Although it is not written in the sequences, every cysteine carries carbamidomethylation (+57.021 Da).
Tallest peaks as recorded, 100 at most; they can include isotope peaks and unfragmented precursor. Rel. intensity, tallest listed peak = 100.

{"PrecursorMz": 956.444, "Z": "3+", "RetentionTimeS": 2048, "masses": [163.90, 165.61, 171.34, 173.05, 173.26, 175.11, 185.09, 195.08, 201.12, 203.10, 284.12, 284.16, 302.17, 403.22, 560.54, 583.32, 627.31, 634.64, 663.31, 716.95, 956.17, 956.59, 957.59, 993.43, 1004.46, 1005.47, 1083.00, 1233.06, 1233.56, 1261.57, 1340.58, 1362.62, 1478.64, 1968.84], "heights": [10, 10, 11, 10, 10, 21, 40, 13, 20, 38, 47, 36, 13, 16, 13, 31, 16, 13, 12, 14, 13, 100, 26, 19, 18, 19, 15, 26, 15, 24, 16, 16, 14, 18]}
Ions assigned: 583.32 -> y5, 1004.46 -> y8 +FNC, 1261.57 -> y11 +GEA, 1362.62 -> y12 +T, 1233.06 -> y22++, 203.10 -> b2 +TT, 302.17 -> b3 +V, 403.22 -> b4 +T, 1083.00 -> y19-NH3++, 185.09 -> b2-H2O, 284.16 -> b3-H2O, 175.11 -> a2, 201.12 -> internal TV, 284.12 -> internal PAD, 1005.47 -> y8 M+1, 1233.56 -> y22++ M+1
Leading candidate: TTVTPADLTFQNTDTGEAFNCPD[Dehydrated]NKK
Probability: 40%
Neutral mass: 2866.310 Da

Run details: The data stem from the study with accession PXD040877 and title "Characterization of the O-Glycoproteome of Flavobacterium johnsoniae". The origin of the sample is Flavobacterium johnsoniae UW101. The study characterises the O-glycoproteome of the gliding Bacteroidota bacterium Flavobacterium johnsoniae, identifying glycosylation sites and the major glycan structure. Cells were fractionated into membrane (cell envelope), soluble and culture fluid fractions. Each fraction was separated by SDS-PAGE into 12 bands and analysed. The proteins had been digested by trypsin. Tandem mass spectra were obtained on Orbitrap Fusion Lumos.